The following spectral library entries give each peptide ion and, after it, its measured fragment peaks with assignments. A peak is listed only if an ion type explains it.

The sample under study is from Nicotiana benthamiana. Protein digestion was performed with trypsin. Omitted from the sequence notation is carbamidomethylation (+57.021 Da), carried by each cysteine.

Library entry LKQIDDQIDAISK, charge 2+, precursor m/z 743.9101
370.243 28 b3
418.260 12 y4
533.290 49 y5
614.314 28 y11-H2O 2+
627.334 22 b11 2+
687.366 100 y12 2+
734.903 48 prec-H2O 2+
757.422 10 y7-NH3
774.436 32 y7
841.431 10 b7
889.459 52 y8
1004.487 12 y9
1117.578 70 y10
1140.604 10 b10
1228.617 9 y11-NH3
1253.677 9 b11
1355.736 9 y12-H2O
Confidence: near certain, 99%